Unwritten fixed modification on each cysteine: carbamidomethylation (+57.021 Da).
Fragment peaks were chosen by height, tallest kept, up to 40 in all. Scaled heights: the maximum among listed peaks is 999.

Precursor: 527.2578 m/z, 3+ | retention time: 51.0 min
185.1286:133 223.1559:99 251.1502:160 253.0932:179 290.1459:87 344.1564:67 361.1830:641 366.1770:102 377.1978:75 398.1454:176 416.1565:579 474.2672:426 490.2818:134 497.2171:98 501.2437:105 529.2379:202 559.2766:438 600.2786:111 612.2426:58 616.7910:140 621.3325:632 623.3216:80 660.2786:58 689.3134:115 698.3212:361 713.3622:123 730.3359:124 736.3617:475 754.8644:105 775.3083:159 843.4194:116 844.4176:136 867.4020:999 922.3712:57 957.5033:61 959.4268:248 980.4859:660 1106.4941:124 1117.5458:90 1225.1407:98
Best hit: ALYDHLMDFLADR 0.99
PTMs: none; Molecular formula: C71H106N18O21S; Theoretical neutral mass: 1578.7501 Da; Error: +1.0 ppm; Cleavages seen: 11 of 12; Protein's organism: Homo sapiens; Precursor neutral mass: 1578.752 Da; Order not shown by the fragments: D12-R13
Fragment ions: 185.13 -> b2; 223.16 -> internal HL-CO; 251.15 -> internal HL; 253.09 -> internal DH; 290.15 -> y2; 344.16 -> y3-NH3; 361.18 -> y3; 366.18 -> internal DHL; 416.16 -> internal YDH; 474.27 -> y4; 497.22 -> internal DHLM; 529.24 -> internal LYDH; 559.28 -> y9++; 600.28 -> b5; 616.79 -> y10++; 621.33 -> y5; 689.31 -> y11-H2O++; 698.32 -> y11++; 713.36 -> b6; 736.36 -> y6; 754.86 -> y12++; 867.40 -> y7; 959.43 -> b8; 980.49 -> y8; 1106.49 -> b9; 1117.55 -> y9

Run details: Sample organism: Homo sapiens. Conditions of this sample: run type: fraction series; material: cell lysate tryptic digest; method: 2D SCX-RP UHPLC-MS/MS, short gradients; fraction: SCX 50 mM salt step. Fragment ions were generated by HCD.